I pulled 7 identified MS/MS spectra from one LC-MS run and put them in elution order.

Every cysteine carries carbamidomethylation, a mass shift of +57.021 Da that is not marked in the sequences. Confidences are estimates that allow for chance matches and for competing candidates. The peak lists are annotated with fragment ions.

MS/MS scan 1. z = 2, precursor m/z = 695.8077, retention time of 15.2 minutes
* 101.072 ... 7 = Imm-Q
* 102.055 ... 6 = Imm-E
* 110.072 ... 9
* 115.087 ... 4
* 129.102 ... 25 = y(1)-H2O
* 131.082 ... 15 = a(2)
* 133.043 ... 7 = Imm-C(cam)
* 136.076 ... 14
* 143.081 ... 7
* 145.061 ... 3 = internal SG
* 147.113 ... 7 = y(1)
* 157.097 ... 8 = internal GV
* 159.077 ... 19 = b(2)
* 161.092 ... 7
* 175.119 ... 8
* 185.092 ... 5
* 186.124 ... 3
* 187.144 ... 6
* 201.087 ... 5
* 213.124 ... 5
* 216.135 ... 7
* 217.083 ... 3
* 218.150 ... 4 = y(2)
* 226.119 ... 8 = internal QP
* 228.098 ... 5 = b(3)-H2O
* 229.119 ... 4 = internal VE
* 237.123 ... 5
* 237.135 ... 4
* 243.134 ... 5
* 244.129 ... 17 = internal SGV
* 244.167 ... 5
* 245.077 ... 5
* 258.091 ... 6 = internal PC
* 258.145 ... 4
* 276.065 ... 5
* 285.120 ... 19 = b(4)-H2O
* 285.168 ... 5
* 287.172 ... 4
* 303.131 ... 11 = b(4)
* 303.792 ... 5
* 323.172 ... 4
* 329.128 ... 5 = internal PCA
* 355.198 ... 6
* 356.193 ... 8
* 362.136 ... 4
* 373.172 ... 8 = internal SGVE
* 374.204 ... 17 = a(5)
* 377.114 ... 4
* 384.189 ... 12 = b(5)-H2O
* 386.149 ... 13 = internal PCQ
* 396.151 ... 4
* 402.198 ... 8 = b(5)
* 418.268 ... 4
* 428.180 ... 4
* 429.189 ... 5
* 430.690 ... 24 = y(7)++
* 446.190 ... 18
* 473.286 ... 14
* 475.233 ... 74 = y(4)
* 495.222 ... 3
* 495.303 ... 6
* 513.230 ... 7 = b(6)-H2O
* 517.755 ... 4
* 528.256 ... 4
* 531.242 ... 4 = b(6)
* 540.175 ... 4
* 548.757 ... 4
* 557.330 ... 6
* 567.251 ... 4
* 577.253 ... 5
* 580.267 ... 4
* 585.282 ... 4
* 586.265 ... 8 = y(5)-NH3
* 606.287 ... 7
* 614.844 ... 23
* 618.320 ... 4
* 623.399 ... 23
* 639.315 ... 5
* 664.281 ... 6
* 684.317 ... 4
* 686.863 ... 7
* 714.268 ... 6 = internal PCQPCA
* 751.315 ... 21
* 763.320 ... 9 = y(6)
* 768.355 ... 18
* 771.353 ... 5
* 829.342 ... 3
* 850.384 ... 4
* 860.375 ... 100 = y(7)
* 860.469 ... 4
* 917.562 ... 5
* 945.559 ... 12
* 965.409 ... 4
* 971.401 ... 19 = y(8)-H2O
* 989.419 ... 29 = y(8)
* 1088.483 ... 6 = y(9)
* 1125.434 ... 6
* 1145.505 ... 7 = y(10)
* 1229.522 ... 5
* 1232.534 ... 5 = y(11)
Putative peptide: SASGVEPCQPCAK
Confidence: almost certain
Other contenders: none close
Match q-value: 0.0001
Protein match: Sushi, von Willebrand factor type A, EGF and pentraxin domain-containing protein 1-like isoform X1 (LOC116286217, A0A6P8GYC5)
Protein positions: 1080-1092
Cleavage: one end was not made by the enzyme
Residues the ladder does not order: S1-A2, C8-Q9, P10-C11

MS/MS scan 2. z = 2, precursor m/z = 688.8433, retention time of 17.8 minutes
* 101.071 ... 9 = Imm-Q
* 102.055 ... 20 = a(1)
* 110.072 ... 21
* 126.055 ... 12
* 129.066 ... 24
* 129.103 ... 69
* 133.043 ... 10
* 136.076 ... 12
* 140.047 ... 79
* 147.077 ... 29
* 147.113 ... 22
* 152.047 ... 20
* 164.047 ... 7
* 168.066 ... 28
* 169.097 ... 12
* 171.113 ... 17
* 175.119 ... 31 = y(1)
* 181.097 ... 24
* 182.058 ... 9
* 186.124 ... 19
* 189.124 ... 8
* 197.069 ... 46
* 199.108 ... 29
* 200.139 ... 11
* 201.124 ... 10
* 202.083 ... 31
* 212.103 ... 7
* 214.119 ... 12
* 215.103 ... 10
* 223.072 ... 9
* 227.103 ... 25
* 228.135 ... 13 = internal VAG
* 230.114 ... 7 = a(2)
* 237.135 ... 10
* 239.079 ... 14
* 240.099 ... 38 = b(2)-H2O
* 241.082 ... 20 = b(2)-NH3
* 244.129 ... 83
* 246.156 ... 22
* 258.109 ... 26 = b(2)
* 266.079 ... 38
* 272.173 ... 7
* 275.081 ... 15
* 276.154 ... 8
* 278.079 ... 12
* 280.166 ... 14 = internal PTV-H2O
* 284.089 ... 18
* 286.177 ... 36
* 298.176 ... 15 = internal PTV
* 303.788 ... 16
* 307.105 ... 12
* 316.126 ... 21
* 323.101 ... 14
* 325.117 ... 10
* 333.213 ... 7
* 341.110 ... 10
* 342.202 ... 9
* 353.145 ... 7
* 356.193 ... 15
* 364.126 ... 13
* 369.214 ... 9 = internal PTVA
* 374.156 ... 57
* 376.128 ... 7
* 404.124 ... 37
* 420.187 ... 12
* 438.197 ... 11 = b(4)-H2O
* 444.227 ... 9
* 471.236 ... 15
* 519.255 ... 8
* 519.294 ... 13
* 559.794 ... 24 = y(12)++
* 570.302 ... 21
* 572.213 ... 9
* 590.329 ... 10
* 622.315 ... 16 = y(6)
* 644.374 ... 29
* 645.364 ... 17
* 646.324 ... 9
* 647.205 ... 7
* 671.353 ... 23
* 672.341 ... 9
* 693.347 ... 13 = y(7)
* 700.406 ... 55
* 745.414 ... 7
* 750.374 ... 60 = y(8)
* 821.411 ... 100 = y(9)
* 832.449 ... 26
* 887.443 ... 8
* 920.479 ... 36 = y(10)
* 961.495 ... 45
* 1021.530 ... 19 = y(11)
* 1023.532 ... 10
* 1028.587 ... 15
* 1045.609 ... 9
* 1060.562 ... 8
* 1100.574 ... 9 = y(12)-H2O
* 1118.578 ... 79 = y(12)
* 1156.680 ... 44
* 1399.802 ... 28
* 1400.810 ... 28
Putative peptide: EQPTVAGATSTASR at M+1
Confidence: almost certain
Other contenders: none close
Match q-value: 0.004
Protein match: Plexin domain-containing protein 1-like isoform X1 (LOC116293249, A0A6P8HND1)
Protein positions: 449-462
Residues the ladder does not order: E1-Q2, T9-S13

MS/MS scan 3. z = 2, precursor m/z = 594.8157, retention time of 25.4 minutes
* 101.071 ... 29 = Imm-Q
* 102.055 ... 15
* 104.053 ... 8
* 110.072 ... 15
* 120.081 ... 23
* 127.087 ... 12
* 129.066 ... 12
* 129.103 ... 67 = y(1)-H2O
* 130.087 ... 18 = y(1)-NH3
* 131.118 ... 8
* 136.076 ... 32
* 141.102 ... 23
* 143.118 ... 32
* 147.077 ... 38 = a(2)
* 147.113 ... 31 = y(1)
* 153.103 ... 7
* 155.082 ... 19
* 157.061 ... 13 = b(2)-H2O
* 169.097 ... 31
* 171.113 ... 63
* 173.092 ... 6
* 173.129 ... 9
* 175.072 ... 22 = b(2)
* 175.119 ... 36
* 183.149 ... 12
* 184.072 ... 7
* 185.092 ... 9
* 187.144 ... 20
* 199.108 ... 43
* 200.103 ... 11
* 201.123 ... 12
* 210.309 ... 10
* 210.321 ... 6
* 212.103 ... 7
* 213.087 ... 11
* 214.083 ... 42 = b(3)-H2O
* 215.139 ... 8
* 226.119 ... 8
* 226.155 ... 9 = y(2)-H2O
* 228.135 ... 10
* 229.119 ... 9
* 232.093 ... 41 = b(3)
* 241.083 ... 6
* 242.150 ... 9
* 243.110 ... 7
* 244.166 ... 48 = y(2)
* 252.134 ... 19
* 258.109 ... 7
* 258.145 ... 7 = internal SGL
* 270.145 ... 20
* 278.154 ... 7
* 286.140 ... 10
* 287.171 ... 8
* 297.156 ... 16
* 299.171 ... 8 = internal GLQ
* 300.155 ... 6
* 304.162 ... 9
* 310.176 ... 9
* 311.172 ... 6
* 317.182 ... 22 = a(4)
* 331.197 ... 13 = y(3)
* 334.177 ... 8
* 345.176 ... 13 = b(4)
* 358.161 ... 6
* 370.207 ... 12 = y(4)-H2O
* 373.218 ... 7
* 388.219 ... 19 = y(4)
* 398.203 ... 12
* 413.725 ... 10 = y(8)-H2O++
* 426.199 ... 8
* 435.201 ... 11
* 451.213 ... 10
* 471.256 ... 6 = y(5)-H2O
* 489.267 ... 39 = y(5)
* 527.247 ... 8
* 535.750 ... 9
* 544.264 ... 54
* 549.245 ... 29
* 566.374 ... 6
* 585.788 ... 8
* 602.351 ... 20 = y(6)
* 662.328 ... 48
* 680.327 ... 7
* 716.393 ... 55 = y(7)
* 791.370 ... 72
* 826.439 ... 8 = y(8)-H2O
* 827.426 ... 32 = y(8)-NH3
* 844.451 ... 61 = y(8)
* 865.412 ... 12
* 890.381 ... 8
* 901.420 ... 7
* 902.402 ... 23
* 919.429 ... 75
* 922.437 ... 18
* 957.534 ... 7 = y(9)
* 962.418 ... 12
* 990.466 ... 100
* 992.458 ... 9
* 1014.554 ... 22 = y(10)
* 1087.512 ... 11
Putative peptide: SSGLQNLTGSPK
Confidence: almost certain
Other contenders: none close
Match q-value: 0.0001
Protein match: Acidic leucine-rich nuclear phosphoprotein 32 family member B-like (LOC116288169, A0A6P8HDY6)
Protein positions: 73-84
Cleavage: one end was not made by the enzyme
Residues the ladder does not order: none

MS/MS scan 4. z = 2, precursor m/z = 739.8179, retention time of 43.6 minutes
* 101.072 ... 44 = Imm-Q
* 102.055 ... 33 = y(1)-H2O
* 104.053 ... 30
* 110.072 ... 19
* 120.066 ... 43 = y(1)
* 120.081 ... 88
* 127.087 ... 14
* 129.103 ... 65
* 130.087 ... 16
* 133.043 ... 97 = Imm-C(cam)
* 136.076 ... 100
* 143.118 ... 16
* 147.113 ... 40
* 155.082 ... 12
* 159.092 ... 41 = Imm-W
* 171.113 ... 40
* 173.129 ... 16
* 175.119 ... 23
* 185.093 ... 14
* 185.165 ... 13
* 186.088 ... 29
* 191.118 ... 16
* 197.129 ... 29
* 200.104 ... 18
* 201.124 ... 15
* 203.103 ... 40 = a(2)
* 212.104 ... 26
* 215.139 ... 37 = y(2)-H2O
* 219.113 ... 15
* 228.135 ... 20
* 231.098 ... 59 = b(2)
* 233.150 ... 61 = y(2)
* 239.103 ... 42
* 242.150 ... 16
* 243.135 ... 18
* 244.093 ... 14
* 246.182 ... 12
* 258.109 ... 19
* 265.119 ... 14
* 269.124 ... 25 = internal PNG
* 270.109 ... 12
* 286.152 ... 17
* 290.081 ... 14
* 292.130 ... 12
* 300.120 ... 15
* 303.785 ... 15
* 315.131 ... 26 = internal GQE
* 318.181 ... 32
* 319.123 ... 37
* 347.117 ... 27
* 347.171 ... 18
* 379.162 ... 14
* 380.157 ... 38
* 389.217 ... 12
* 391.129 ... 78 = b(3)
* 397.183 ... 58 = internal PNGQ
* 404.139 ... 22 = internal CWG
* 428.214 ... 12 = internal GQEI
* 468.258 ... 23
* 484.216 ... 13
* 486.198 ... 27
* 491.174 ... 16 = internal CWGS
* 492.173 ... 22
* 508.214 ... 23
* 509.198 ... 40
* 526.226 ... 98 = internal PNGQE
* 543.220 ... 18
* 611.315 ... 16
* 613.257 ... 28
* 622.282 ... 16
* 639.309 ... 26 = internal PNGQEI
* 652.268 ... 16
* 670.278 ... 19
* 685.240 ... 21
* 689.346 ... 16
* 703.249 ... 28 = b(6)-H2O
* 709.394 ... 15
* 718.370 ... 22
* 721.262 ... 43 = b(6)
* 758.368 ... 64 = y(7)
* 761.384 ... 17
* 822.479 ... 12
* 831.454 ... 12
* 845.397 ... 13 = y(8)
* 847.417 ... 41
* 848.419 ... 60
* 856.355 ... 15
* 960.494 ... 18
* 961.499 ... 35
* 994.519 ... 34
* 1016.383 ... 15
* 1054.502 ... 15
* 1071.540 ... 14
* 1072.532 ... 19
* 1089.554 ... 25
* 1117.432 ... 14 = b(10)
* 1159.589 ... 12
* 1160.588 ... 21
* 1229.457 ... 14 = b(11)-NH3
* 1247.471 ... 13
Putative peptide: TECWGSPNGQEIT
Confidence: almost certain
Other contenders: none close
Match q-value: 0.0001
Cleavage: one end was not made by the enzyme
Residues the ladder does not order: T1-E2, W4-G5, P7-Q10

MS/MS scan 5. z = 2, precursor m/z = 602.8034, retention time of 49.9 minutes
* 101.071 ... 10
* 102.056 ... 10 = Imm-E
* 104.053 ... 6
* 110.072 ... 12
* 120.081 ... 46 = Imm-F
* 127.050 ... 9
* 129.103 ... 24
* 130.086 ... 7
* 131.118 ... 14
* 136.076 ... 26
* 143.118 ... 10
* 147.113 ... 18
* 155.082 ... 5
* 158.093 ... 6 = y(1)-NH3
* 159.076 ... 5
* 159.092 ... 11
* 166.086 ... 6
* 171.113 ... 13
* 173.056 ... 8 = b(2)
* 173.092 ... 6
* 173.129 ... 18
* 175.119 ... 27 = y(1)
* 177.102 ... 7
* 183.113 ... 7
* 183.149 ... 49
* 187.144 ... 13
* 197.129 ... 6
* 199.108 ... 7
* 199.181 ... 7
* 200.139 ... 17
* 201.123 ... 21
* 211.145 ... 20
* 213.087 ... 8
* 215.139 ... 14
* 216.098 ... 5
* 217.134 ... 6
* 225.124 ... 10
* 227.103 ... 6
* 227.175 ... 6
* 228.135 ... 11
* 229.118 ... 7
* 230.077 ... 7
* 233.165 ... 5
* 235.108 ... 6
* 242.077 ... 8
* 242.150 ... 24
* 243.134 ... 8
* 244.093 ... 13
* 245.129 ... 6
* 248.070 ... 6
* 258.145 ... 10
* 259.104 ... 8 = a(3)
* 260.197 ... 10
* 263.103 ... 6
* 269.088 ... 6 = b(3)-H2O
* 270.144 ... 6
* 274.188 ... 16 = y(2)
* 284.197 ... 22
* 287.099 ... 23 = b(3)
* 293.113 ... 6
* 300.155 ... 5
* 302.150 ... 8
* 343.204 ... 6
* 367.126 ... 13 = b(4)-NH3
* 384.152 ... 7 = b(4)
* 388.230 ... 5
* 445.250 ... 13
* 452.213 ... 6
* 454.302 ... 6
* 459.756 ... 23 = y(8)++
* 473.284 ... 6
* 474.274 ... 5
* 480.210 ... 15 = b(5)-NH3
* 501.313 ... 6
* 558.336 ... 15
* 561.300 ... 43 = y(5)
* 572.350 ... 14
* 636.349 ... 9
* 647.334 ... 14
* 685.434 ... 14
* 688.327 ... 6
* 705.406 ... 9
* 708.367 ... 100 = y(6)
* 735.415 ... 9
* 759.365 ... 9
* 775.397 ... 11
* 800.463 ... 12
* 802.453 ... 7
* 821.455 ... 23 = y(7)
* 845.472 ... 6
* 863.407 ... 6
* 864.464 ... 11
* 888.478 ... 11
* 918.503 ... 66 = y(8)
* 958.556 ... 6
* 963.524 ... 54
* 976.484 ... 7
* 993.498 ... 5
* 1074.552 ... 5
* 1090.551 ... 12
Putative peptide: N[+0.9840]GNPIFGTEVR
Confidence: highly likely
Other contenders: NGN[+0.9840]PIFGTEVR (less likely)
Protein match: Uncharacterized protein LOC116307005 (LOC116307005, A0A6P8J4T9)
Protein positions: 3409-3419
Residues the ladder does not order: N1-G2, G7-E9

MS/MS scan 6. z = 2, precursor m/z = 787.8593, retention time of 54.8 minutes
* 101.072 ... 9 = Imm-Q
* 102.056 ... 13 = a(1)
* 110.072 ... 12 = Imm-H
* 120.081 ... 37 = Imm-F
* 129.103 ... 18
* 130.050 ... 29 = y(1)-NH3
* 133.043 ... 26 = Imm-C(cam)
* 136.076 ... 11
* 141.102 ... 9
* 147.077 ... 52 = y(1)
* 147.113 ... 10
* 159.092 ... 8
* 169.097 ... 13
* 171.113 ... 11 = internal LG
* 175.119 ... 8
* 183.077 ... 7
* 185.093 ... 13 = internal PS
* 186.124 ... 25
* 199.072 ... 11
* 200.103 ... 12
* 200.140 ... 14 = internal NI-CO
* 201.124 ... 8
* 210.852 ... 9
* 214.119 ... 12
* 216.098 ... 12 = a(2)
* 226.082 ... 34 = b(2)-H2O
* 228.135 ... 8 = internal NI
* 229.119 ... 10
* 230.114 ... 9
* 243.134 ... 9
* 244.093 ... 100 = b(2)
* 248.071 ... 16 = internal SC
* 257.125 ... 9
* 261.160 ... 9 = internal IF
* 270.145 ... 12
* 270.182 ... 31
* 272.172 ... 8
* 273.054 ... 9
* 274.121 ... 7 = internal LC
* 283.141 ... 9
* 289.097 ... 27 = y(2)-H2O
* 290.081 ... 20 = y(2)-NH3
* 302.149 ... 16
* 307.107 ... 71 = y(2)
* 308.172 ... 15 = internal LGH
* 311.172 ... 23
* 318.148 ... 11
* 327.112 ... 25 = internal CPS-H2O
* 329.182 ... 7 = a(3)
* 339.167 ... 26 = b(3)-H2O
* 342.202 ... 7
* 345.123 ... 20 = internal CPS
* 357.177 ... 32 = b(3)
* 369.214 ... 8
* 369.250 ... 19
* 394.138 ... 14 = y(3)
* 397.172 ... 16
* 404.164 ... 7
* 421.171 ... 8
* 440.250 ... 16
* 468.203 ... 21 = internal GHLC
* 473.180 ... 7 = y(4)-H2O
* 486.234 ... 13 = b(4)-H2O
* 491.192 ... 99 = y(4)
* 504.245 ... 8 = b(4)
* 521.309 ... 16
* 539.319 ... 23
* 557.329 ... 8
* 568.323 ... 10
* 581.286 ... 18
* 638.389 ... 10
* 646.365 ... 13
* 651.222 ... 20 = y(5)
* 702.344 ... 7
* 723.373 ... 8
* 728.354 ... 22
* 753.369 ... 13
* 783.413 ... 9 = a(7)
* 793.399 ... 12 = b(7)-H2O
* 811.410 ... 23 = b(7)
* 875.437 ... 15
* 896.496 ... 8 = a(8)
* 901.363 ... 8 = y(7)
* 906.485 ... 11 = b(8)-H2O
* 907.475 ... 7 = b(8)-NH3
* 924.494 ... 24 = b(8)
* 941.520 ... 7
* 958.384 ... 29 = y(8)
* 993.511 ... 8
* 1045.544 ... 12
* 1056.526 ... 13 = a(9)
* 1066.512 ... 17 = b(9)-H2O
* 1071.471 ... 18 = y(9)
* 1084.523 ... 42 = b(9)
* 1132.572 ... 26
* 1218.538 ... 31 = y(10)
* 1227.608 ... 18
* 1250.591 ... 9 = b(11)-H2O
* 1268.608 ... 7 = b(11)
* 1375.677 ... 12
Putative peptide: ENIFLGHLCPSCQ
Confidence: almost certain
Other contenders: none close
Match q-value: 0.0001
Protein match: Vitellogenin-1-like isoform X1 (LOC116292966, A0A6P8HU09)
Protein positions: 211-223
Cleavage: one end was not made by the enzyme
Residues the ladder does not order: E1-N2

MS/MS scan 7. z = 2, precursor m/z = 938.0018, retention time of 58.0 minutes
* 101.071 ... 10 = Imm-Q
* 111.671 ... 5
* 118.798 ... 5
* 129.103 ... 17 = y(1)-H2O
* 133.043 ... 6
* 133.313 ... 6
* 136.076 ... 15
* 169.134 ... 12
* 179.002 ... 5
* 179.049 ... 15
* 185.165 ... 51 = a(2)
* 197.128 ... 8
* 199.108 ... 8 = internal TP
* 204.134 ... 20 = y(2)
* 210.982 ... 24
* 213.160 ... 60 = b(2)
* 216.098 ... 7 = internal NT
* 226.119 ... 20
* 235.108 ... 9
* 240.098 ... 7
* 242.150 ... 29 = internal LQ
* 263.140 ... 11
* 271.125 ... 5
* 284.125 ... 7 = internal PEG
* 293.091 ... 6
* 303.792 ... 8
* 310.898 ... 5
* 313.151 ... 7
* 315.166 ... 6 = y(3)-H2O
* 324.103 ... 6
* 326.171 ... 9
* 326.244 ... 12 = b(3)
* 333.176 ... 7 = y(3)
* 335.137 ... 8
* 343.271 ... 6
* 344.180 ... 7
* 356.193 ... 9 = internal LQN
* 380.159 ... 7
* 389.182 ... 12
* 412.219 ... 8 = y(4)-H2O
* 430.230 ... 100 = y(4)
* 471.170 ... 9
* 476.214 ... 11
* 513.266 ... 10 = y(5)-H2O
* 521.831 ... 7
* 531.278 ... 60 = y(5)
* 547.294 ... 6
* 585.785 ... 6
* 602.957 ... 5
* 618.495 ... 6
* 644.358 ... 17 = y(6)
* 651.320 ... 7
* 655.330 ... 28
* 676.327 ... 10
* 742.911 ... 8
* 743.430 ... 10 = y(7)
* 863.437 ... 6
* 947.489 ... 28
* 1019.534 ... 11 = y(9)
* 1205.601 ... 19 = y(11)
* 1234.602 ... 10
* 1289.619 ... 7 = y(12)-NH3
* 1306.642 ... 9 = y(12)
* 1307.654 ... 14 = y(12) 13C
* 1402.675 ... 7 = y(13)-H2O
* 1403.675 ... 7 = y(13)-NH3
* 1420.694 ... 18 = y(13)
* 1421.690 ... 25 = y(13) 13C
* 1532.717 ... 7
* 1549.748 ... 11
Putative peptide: VILQNTGEFQ[+0.9840]VITPEGK at M+1
Confidence: highly likely
Other contenders: none close
Protein match: Protein FAM151A-like (LOC116290934, A0A6P8HDZ8)
Protein positions: 389-405
Residues the ladder does not order: V1-I2, G7-E8, F9-Q10, G16-K17

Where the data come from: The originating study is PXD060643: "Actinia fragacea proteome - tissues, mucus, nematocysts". The biological source of the sample is Actinia fragacea. Experimental condition: extract: SDT buffer protein extract, trypsin digest. The sample was digested using trypsin. The fragmentation method was HCD, and the measurements were made on Q Exactive HF.